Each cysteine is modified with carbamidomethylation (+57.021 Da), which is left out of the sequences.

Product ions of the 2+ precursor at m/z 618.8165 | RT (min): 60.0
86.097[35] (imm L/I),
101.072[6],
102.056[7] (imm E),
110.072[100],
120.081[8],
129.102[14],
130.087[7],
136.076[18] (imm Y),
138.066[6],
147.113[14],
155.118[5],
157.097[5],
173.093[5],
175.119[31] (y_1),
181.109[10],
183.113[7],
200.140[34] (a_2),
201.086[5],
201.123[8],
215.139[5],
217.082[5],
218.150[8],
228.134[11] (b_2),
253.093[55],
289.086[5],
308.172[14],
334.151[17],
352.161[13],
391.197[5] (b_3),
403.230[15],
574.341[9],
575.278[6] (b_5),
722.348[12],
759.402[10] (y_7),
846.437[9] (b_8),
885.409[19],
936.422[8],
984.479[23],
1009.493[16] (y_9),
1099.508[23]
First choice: NIYSPATVSER - confident
Modifications: none; Calculated mass: 1235.6146 Da; Precursor error: +3.1 ppm; Matched intensity: 30%; Backbone bonds with an ion: 6 of 10; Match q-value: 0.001; Protein match: Bromo domain-containing protein (bet-2, Q20947); Residues: 830-840; Protein's organism: Caenorhabditis elegans; Measured neutral mass: 1235.618 Da
Likely interfering peptide: HDVYFGDVER [z=2] - b_2 253.09, b_3 352.16, y_3 403.23, y_6 722.35, y_7 885.41, y_8 984.48, y_9 1099.51

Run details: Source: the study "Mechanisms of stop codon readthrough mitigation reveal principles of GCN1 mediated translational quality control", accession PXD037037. Species in the dataset: Caenorhabditis elegans and Homo sapiens. Digested with trypsin. MS instrument: Q Exactive HF | fragmentation: HCD.